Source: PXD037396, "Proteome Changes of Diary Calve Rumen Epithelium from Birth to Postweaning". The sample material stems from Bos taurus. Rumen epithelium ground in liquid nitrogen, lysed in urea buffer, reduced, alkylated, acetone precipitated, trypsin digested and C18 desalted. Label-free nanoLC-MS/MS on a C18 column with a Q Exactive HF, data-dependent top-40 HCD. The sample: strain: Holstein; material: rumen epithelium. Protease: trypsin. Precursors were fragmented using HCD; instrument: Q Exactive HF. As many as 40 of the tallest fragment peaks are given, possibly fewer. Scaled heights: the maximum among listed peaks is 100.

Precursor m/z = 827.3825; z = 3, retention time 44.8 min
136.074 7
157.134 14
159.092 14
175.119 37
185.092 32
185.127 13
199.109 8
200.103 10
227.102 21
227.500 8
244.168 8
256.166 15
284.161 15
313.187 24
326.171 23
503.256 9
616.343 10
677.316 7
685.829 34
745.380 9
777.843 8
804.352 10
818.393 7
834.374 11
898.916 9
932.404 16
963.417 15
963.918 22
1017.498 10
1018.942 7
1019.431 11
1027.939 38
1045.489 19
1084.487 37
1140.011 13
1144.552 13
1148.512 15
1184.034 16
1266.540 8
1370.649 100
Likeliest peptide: IAQLEEELEEEQGNTELVNDR with a sodium ion in place of a proton (+21.982 Da); the site is not settled, probability 90%
Fragment matches:
  157.134 a(2)
  175.119 y(1)
  185.127 b(2)
  200.103 internal-AQ
  313.187 b(3)
  503.256 y(4)
  616.343 y(5)
  745.380 y(6)
  777.843 y(13)++
  834.374 y(14)++
  898.916 y(15)++
  963.417 y(16)++
  963.918 y(16)++ iso1
  1017.498 y(9)
  1018.942 y(17)-H2O++
  1019.431 y(17)-NH3++
  1027.939 y(17)++
  1084.487 y(18)++
  1140.011 y(19)-NH3++
  1148.512 y(19)++
  1184.034 y(20)++